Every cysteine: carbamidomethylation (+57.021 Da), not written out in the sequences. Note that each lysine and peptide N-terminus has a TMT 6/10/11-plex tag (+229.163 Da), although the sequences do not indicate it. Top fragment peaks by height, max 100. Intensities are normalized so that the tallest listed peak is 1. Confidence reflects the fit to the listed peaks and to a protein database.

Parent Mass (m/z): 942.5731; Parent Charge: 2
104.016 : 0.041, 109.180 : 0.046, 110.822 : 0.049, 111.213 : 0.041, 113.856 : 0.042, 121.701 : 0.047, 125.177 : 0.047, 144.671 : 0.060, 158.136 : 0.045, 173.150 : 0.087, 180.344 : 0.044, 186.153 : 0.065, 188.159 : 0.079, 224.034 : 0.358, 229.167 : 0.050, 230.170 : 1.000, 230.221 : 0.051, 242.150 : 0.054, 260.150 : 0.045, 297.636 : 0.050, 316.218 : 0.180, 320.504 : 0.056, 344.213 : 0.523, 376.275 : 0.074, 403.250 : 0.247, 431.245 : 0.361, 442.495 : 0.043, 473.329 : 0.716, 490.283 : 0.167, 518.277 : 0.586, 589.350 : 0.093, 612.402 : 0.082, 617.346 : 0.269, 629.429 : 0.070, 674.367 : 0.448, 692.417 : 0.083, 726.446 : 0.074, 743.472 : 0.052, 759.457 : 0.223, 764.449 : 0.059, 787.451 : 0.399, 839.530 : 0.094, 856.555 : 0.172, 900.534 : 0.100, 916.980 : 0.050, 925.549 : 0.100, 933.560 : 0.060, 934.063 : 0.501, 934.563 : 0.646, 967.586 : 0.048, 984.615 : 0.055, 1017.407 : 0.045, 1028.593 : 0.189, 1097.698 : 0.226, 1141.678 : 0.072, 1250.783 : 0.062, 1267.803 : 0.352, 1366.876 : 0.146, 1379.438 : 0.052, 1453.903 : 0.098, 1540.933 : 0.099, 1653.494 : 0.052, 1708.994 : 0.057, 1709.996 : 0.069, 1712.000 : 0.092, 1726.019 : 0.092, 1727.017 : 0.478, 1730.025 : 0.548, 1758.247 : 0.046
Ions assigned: y(1) +K at 376.275, y(2) +P at 473.329, y(3) +R at 629.429, y(4) +N at 743.472, y(5) +L at 856.555, y(6) +Q at 984.615, y(7) +I at 1097.698, y(9) +GL at 1267.803, y(10) +V at 1366.876, y(11) +S at 1453.903, y(12) +S at 1540.933, b(1) +N at 344.213, b(2) +S at 431.245, b(3) +S at 518.277, b(4) +V at 617.346, b(5) +G at 674.367, b(6) +L at 787.451, b(7) +I at 900.534, b(8) +Q at 1028.593, b(9) +L at 1141.678, y(3)-NH3 at 612.402, y(4)-NH3 at 726.446, y(5)-NH3 at 839.530, y(6)-NH3 at 967.586, y(9)-NH3 at 1250.783, a(1) at 316.218, a(2) at 403.250, a(3) at 490.283, a(4) at 589.350, a(6) at 759.457, p-NH3++ at 934.063, int IQ at 242.150, intact tag at 230.170, p-NH3++ 13C at 934.563
Possible peptides:
1) NSSVGLIQLNRPK 0.99
Modifications: only the fixed ones
Precursor error: -2.2 ppm
Share of listed intensity explained: 72%
Cleavages seen: 12 of 12
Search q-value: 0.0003
Residues whose order the peaks leave open: none

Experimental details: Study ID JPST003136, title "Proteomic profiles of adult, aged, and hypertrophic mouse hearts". The sample originates from Mus musculus. Sample details: strain: C57BL/6J; material: heart left ventricle. The protease here was trypsin. Tandem mass spectra were obtained on Q Exactive by means of HCD fragmentation.